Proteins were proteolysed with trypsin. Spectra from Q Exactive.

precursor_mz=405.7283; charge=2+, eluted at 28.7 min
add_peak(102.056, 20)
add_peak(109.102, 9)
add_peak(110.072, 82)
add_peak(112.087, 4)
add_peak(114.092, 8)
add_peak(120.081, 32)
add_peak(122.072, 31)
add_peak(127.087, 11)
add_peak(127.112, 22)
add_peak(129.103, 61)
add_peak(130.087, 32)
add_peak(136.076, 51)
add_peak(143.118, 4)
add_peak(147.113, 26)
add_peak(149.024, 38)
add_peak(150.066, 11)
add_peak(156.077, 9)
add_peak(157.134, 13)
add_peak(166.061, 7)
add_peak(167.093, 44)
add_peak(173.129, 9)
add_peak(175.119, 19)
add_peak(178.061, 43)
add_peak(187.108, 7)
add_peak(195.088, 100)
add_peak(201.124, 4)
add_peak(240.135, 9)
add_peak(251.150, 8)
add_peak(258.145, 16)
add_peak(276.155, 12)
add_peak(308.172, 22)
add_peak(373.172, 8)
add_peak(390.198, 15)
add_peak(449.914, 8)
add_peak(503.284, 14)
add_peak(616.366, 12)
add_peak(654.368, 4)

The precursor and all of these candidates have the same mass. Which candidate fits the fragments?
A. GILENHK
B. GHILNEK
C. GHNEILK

B, namely GHILNEK.

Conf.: 0.99
Labelled peaks:
* 102.056 = imm E
* 110.072 = imm H
* 129.103 = y1-H2O
* 130.087 = y1-NH3
* 147.113 = y1
* 167.093 = a2
* 195.088 = b2
* 251.150 = int HI
* 258.145 = y2-H2O
* 276.155 = y2
* 308.172 = b3
* 373.172 = y3-NH3
* 390.198 = y3
* 503.284 = y4
* 616.366 = y5